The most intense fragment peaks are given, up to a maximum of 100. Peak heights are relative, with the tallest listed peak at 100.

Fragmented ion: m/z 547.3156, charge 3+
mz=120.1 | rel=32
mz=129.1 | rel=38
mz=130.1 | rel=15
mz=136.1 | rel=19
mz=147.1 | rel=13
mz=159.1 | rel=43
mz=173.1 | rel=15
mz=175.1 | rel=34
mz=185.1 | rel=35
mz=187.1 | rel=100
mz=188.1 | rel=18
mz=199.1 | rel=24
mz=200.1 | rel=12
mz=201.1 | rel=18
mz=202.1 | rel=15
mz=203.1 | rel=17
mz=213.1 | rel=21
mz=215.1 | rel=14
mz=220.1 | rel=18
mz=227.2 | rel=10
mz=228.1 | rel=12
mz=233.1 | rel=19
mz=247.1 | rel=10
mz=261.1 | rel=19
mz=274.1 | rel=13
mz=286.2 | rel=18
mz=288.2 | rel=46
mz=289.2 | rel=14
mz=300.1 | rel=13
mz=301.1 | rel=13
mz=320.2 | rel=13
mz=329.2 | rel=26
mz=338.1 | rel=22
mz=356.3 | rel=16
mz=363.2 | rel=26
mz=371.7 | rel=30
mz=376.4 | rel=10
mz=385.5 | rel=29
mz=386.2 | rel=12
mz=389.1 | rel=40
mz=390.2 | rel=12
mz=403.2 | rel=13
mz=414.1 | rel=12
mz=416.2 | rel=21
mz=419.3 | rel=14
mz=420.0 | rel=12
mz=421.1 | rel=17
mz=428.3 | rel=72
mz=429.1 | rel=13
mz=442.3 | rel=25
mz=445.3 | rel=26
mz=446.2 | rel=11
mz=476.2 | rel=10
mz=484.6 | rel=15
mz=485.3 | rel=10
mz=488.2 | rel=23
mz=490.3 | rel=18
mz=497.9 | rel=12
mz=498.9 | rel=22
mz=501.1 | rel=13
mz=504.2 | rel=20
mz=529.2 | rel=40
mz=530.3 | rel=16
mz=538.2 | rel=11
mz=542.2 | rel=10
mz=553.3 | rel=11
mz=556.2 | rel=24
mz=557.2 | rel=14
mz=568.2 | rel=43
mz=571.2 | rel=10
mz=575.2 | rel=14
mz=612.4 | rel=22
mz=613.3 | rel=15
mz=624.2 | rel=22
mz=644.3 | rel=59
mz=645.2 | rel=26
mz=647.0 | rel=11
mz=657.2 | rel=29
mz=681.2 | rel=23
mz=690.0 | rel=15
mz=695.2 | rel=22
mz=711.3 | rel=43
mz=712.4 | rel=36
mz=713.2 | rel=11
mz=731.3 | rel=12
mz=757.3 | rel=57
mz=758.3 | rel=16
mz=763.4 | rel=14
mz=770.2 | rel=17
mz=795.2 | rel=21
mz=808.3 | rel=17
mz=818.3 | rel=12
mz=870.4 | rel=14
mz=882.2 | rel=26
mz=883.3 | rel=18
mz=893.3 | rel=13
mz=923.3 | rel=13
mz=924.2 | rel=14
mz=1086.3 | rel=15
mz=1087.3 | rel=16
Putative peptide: C(cam)RKPDLLLDIIQR (secure)
Molecular formula: C71H126N22O20S
Theoretical neutral mass: 1638.9239 Da
Bond coverage: 9 of 12
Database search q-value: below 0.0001
Species: Drosophila melanogaster
Observed mass: 1638.925 Da
Matched peaks:
y1: 175.1
y3: 416.2
y4: 529.2
y5: 644.3
y6: 757.3
y7: 870.4
b2++: 159.1
b4: 542.2
b5: 657.2
b5++: 329.2
b6: 770.2
b7++: 442.3
b8++: 498.9
b9++: 556.2
y4 M+1: 530.3
y5 M+1: 645.2
y6 M+1: 758.3

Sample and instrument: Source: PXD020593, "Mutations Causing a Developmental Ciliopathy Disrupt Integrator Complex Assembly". Organisms in this study: Drosophila melanogaster and Homo sapiens. The sample: strain: S2. The protein sample was treated with trypsin for digestion. Tandem mass spectra were obtained on Orbitrap Fusion. Expect fragment mass errors of up to 0.5 m/z.